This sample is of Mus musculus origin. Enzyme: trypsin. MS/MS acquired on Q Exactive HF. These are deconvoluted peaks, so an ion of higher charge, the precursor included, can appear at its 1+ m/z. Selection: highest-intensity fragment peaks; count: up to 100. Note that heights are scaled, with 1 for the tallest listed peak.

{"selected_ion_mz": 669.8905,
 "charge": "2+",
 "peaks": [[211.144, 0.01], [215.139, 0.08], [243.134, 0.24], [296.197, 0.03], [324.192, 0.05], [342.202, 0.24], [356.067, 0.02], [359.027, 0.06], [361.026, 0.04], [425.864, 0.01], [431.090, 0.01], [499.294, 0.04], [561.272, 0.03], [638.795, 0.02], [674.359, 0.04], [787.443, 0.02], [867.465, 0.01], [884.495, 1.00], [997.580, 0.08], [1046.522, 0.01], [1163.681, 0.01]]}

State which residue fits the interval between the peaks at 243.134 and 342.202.
Peak-to-peak difference 99.068; matches valine (V), residue mass 99.068.

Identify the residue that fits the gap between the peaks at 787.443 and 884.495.
The difference is 97.052, which corresponds to proline (P), residue mass 97.053.

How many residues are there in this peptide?
A total of 12 residues.

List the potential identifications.
ELVIPLIQNGSR
Probability correct: 99%
Other possibilities: n/a

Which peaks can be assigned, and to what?
884.50 y8, 342.20 b3, 243.13 b2, 215.14 a2, 997.58 y9, 324.19 b3-18, 499.29 y9(2+), 674.36 y6, 561.27 y5, 787.44 y7, 867.47 y8-17, 211.14 internal-IP

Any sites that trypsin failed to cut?
No site was missed.

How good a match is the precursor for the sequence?
Calculated m/z: 669.8906; error: -0.2 ppm.

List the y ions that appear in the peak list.
y5, y6, y7, y8 and y9.

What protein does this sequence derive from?
G-patch domain and KOW motifs-containing protein (Gpkow, Q56A08), residues 66 to 77.